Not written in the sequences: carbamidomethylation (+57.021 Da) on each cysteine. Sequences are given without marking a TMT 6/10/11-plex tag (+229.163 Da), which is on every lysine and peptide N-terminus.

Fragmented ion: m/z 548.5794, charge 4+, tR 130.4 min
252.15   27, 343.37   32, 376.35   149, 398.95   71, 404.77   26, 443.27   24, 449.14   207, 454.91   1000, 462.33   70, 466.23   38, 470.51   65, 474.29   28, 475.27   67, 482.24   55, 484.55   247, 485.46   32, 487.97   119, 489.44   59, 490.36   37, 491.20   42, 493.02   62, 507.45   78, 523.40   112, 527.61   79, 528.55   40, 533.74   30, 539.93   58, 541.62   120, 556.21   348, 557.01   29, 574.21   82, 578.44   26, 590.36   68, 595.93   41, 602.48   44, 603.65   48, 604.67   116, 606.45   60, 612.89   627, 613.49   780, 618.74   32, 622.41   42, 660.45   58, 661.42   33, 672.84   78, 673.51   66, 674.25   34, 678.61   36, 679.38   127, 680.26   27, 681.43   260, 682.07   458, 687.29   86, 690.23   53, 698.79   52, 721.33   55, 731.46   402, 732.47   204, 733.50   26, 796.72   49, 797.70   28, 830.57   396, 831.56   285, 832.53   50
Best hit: IMWAVHNGTRPPLIK
Confidence: 99%
Mods: only the fixed ones | Molecular formula: C96[13C]8H169N25[15N]2O22S | Monoisotopic mass: 2190.2865 Da | Explained intensity: 44% | Bond coverage: 11 of 14 | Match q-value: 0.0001 | Protein match: Mitogen-activated protein kinase kinase kinase 7 (MAP3K7, O43318) | Position in protein: 239-253 | Measured neutral mass: 2190.288 Da
What each peak is: 376.35 y1 | 489.44 y2 | 602.48 y3 | 796.72 y5 | 556.21 y8++ | 612.89 y9++ | 681.43 y10++ | 454.91 y10+++ | 487.97 y11+++ | 343.37 b1 | 474.29 b2 | 660.45 b3 | 830.57 b5 | 484.55 b6++ | 541.62 b7++ | 661.42 b3 M+1 | 797.70 y5 M+1

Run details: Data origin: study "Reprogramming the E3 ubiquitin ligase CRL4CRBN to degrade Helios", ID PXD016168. The sample derives from Homo sapiens. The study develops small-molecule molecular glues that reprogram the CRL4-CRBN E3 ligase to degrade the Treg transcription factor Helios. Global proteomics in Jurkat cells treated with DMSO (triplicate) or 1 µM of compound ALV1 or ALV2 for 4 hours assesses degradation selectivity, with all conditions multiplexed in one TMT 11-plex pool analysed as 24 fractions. Sample conditions: run type: fraction series; strain: Jurkat; material: cells; health: T-cell acute lymphoblastic leukemia cell line; time: 4 hours; tmt channels: vehicle (DMSO) x3, ALV1 1 µM, ALV2 1 µM; fraction: 12. Proteins were subjected to digestion with trypsin. Fragmentation by CID; spectra measured on Orbitrap Fusion Lumos. Expect fragment mass errors of up to 0.5 m/z.